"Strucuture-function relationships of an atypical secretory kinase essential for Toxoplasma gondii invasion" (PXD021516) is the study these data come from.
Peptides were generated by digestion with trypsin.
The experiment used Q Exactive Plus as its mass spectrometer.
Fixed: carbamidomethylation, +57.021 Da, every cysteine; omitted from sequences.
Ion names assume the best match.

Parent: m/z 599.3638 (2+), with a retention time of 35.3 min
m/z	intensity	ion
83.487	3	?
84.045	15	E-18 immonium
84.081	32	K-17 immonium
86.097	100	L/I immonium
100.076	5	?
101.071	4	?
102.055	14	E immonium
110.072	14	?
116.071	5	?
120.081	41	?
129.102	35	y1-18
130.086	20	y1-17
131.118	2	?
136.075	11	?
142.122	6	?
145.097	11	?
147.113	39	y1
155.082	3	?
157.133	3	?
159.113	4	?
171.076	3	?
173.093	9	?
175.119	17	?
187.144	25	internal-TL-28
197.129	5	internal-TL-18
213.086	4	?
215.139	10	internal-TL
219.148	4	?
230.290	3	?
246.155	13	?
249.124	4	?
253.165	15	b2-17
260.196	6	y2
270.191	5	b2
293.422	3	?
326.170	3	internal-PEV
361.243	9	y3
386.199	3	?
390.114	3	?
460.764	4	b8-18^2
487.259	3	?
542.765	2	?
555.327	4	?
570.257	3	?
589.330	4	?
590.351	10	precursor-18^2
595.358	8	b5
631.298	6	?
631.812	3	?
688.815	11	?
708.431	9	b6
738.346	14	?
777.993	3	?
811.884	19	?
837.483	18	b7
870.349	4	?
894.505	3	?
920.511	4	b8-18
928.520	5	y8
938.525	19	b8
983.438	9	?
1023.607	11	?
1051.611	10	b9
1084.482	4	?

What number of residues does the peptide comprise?
Its length is 10 residues.

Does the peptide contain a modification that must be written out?
Modifications to report: none.

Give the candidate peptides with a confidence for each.
LRPEVLETLK
Posterior probability: 99%

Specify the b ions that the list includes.
b2, b5, b6, b7, b8 and b9.

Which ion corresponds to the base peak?
The peak at m/z 86.097 comes from L/I immonium, that is, the immonium ion of leucine or isoleucine.

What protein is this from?
Transketolase (TGGT1_318310, S7VTA7), residues 366 to 375.

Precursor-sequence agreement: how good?
From the calculated m/z, 599.3637, an error of +0.1 ppm follows.